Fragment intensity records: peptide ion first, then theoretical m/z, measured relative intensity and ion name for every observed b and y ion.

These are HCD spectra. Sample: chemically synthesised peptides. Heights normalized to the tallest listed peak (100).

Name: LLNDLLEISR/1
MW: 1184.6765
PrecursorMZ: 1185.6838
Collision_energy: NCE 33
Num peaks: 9
175.119 42 y1
227.175 9 b2
262.151 9 y2
375.235 18 y3
456.245 31 b4
569.329 21 b5
730.446 100 y6
811.456 17 b7
845.473 12 y7

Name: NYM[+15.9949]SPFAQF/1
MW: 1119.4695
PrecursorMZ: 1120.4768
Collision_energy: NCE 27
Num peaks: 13
278.114 7 b2
294.145 8 y2
365.182 7 y3
425.149 18 b3
512.181 18 b4
512.250 2 y4
609.303 100 y5
696.335 32 y6
756.302 10 b6
827.339 21 b7
843.371 7 y7
955.398 16 b8
1006.434 2 y8

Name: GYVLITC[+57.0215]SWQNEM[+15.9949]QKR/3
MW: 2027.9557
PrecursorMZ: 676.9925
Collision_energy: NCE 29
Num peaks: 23
175.119 10 y1
221.092 64 b2
303.214 4 y2
320.160 66 b3
431.272 4 y3
433.245 17 b4
475.230 2 y7^2
546.329 3 b5
568.269 4 y8^2
578.308 4 y4
611.785 12 y9^2
691.801 30 y10^2
707.350 5 y5
742.324 100 y11^2
798.867 82 y12^2
821.393 13 y6
855.409 79 y13^2
904.943 23 y14^2
949.452 10 y7
1135.531 7 y8
1222.563 8 y9
1382.594 4 y10
1483.642 3 y11

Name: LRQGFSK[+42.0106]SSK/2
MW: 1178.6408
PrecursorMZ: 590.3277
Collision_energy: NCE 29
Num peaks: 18
147.113 79 y1
234.145 95 y2
270.192 38 b2
321.177 80 y3
398.251 5 b3
430.243 8 b7^2
455.272 8 b4
473.759 9 b8^2
491.282 25 y4
533.786 15 y9^2
578.314 27 y5
602.341 44 b5
689.373 36 b6
782.404 25 y7
859.478 98 b7
910.463 51 y8
946.510 81 b8
1033.542 100 b9

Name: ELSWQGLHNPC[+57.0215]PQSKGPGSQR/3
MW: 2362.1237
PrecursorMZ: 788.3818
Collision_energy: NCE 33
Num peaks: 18
175.119 39 y1
243.134 32 b2
521.275 32 y10^2
544.284 39 y5
601.305 100 y6
649.817 42 y12^2
706.839 16 y13^2
729.400 26 y7
775.368 42 y14^2
816.432 42 y8
860.421 39 y16^2
924.450 21 y17^2
944.491 16 y9
1041.544 89 y10
1061.006 18 y19^2
1065.511 13 b9
1298.627 82 y12
1412.670 21 y13

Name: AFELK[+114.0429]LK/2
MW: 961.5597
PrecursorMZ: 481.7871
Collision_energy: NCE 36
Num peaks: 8
147.113 20 y1
219.113 66 b2
260.197 25 y2
348.155 13 b3
502.335 70 y3
615.419 84 y4
744.461 100 y5
891.530 10 y6

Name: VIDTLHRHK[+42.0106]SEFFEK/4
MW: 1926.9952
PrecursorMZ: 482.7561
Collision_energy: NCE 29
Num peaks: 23
147.113 15 y1
213.160 6 b2
276.155 4 y2
423.224 3 y3
462.902 5 y10^3
478.740 2 y7^2
500.597 6 y11^3
534.279 21 y12^3
547.269 4 y8^2
570.292 4 y4
572.622 100 y13^3
610.316 76 y14^3
625.320 11 y9^2
679.862 3 b11^2
693.849 25 y10^2
699.335 1 y5
750.391 10 y11^2
753.397 2 b12^2
786.367 10 y6
800.915 10 y12^2
858.429 14 y13^2
956.472 2 y7
1093.531 1 y8